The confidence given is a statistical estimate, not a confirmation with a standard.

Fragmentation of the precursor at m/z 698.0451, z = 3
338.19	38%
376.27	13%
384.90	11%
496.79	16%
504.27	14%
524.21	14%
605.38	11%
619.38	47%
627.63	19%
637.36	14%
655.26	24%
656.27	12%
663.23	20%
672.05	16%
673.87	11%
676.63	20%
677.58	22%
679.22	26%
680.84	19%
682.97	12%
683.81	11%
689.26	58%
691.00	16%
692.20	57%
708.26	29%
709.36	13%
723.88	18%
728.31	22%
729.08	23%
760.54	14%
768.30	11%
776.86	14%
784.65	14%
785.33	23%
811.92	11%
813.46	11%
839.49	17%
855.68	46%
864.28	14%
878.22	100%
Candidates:
1. (+229.16)-ALIQLATC(+57.02)HFALGEYR (99%)
Mods: a TMT 6/10/11-plex tag on the N-terminus and carbamidomethylation on C8
Formula: C92[13C]4H151N24[15N]O25S
Precursor mass error: -0.2 ppm
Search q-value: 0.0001
Species: Mus musculus
Precursor neutral mass: 2091.113 Da
Fragment assignments: [(338.19, "y2"), (496.79, "y8++"), (524.21, "y4"), (619.38, "b9++"), (637.36, "y5"), (655.26, "b4"), (656.27, "b4 M+1"), (663.23, "y11++"), (692.20, "p-H2O+++"), (708.26, "y6"), (709.36, "y6 M+1"), (728.31, "b11++"), (768.30, "b5"), (813.46, "b13++"), (839.49, "b6"), (855.68, "y7"), (878.22, "b14++")]

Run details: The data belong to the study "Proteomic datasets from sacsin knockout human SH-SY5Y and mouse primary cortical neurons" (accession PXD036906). Taxon: Mus musculus. The enzyme used for digestion was trypsin. Fragmentation type: CID. The fragment scans are low resolution (about ±0.5 m/z).